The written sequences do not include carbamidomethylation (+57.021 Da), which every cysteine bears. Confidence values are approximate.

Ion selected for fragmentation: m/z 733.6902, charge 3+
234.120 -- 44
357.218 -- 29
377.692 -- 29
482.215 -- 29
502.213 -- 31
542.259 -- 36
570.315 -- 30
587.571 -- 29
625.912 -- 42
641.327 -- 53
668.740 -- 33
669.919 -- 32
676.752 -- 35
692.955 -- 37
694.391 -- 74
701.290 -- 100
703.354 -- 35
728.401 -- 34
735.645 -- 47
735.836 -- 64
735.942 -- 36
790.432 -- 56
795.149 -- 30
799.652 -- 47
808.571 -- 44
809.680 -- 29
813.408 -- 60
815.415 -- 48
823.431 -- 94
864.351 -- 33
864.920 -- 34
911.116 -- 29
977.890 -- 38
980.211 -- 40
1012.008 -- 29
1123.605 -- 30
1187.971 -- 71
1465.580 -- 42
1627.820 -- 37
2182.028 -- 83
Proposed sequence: HYSPTDYVNWLEEYKVR (confidence 90%)
Elemental formula: C102H143N25O30
Calculated mass: 2198.0433 Da
Share of listed intensity explained: 19%
Cleavages seen: 5 of 16
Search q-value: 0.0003
Protein: F-box only protein 21 (FBXO21, O94952)
What each peak is:
b6	701.290
y6	823.431
y5	694.391
b7	864.351
b8++	482.215

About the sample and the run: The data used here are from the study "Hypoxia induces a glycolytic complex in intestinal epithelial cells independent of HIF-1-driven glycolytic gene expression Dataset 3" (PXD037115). The biological material was derived from Homo sapiens. Sample details: strain: Caco-2; material: cells. Protein digestion was performed with trypsin. Measured on Q Exactive. These are deconvoluted peaks, so an ion of higher charge, the precursor included, can appear at its 1+ m/z.